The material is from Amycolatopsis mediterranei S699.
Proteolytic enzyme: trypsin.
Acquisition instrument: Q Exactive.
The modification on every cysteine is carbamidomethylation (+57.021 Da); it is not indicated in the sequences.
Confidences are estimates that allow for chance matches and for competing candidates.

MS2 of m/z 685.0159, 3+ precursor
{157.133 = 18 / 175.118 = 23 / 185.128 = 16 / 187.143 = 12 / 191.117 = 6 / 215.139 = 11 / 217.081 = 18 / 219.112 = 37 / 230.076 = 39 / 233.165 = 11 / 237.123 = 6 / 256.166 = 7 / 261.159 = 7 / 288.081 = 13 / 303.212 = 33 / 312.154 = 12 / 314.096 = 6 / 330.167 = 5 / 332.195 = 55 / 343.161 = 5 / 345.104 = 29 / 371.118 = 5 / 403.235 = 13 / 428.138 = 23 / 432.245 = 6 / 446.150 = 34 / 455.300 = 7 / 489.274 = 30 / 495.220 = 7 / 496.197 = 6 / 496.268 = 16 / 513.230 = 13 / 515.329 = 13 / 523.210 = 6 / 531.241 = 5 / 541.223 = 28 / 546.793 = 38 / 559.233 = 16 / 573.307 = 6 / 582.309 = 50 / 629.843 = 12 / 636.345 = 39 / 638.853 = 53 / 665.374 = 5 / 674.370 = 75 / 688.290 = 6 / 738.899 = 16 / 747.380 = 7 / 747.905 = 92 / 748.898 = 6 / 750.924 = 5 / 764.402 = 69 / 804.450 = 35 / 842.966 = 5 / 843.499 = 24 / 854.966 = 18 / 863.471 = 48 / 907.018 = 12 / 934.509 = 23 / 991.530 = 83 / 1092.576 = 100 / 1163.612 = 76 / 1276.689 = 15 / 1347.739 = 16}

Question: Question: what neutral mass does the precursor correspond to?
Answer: 2052.026 Da, found by subtracting 1.00728 from the m/z and multiplying the difference by 3.

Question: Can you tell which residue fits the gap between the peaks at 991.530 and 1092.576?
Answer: Measured gap 101.046 versus residue mass 101.048: a match to threonine (T).

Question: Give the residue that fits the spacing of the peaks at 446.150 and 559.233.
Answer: A gap of 113.083 fits leucine or isoleucine (L/I), residue mass 113.084.

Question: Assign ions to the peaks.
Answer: 175.118 -> y1 +R | 303.212 -> y2 +K | 489.274 -> y4 +GE | 636.345 -> y5 +F | 764.402 -> y6 +Q | 863.471 -> y7 +V | 934.509 -> y8 +A | 991.530 -> y9 +G | 496.268 -> y9(2+) | 1092.576 -> y10 +T | 546.793 -> y10(2+) | 1163.612 -> y11 +A | 582.309 -> y11(2+) | 1276.689 -> y12 +L | 638.853 -> y12(2+) | 1347.739 -> y13 +A | 674.370 -> y13(2+) | 747.905 -> y14(2+) +F | 804.450 -> y15(2+) +L | 854.966 -> y16(2+) +T | 230.076 -> b3 +GGD | 345.104 -> b4 +D | 446.150 -> b5 +T | 559.233 -> b6 +L | 747.380 -> y6-NH3 | 573.307 -> y11-H2O(2+) | 629.843 -> y12-H2O(2+) | 738.899 -> y14-H2O(2+) | 428.138 -> b5-H2O | 541.223 -> b6-H2O | 688.290 -> b7-H2O | 531.241 -> a6 | 157.133 -> int. AL-CO | 185.128 -> int. AL | 187.143 -> int. TL-CO | 191.117 -> int. FA-CO | 215.139 -> int. TL | 217.081 -> int. DT | 219.112 -> int. FA | 233.165 -> int. LF-CO | 256.166 -> int. ALA | 261.159 -> int. LF | 288.081 -> int. GDD | 312.154 -> int. DTL-H2O | 330.167 -> int. DTL | 332.195 -> int. LFA | 403.235 -> int. FALA

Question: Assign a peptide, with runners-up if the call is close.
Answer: {"GGDDTLFALATGAVQFGEKR": "99%"}

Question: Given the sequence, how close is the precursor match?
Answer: Calculation gives m/z 685.0165, hence an error of -0.9 ppm.

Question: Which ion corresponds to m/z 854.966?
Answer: The ion observed at m/z 854.966 is y16(2+). It represents the last 16 residues (TLFALATGAVQFGEKR), charge 2+.

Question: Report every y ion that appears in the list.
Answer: y1, y2, y4, y5, y6, y7, y8, y9, y10, y11, y12, y13, y14, y15 and y16.

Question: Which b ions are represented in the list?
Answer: b3, b4, b5 and b6.